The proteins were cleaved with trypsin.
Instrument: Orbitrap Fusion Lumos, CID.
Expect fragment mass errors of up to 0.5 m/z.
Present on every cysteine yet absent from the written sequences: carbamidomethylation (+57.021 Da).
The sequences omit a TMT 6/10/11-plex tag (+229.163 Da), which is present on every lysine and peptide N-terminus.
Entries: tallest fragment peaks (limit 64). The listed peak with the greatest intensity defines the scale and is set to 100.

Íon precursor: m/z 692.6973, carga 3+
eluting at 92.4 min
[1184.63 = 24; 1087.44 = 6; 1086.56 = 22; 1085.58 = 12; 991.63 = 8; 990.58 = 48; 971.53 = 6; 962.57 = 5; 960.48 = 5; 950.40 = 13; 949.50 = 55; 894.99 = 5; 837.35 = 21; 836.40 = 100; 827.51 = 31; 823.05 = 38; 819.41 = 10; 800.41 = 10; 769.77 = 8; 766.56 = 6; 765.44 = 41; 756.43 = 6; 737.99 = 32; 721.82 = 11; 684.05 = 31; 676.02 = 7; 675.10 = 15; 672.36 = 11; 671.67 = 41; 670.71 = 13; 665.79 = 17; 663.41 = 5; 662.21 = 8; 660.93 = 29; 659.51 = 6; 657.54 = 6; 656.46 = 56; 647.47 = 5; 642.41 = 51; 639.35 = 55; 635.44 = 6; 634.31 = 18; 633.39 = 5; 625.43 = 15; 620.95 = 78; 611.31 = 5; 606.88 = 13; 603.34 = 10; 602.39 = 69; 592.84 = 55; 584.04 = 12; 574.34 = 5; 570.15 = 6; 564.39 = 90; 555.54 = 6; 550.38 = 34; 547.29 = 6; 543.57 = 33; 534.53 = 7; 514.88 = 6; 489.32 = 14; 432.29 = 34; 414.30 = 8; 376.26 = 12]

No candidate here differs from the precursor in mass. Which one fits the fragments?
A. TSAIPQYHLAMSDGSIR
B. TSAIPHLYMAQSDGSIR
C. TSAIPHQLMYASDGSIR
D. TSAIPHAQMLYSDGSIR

(A)
Matched b and y ions stand at 20 for A, 15 for B, 12 for C and 13 for D.

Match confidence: high
Identified fragments: 432.29 (y4), 489.32 (b3), 543.57 (y10 2+), 547.29 (y5), 564.39 (b8 2+), 602.39 (b4), 603.34 (b4 iso1), 620.95 (b9 2+), 625.43 (y11 2+), 634.31 (y6), 635.44 (y6 iso1), 647.47 (b10-H2O 2+), 656.46 (b10 2+), 721.82 (b11 2+), 737.99 (y13 2+), 756.43 (b12-H2O 2+), 765.44 (y7 or b12 2+), 819.41 (y8-NH3), 823.05 (b13 2+), 827.51 (b6), 836.40 (y8), 837.35 (y8 iso1), 894.99 (b15 2+), 949.50 (y9), 950.40 (y9 iso1), 962.57 (a7), 990.58 (b7), 991.63 (b7 iso1), 1086.56 (y10), 1087.44 (y10 iso1)